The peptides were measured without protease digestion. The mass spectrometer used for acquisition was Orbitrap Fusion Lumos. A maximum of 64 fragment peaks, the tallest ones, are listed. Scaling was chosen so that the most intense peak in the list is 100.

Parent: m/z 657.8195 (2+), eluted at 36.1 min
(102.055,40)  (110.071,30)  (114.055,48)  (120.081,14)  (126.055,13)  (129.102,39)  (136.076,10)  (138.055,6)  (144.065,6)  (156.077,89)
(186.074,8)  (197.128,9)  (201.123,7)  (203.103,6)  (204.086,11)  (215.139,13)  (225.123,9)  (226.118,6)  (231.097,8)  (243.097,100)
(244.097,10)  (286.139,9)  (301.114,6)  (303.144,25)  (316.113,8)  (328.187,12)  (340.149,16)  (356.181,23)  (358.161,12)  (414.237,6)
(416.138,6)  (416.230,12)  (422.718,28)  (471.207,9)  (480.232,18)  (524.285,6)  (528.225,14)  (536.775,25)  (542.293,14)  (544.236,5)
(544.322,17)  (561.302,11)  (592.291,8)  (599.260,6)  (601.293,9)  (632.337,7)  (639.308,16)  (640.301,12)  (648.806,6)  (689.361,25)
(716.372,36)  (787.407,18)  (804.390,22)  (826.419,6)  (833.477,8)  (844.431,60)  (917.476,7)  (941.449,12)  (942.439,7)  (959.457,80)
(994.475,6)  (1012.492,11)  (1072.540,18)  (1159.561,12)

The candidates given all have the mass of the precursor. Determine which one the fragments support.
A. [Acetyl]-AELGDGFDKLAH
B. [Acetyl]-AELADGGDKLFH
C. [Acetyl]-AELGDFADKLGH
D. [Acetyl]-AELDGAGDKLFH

D
Matches among the b and y ions: 12 for A, 16 for B, 12 for C and 21 for D.

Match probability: 99%
Interpreted peaks: y1 (156.077), y2 (303.144), y3 (416.230), y4 (544.322), y6 (716.372), y7 (787.407), y8 (844.431), y8++ (422.718), y9 (959.457), y9++ (480.232), y10 (1072.540), y10++ (536.775), y11++ (601.293), b1 (114.055), b2 (243.097), b3 (356.181), b4 (471.207), b5 (528.225), b6 (599.260), b10 (1012.492), b11 (1159.561), y8-H2O (826.419), y9-H2O (941.449), y11-H2O++ (592.291), b10-H2O (994.475), a3 (328.187), internal LDG (286.139), internal DGAG (301.114), internal ELD-H2O (340.149), internal ELD (358.161), imm E (102.055), imm H (110.071), imm F (120.081)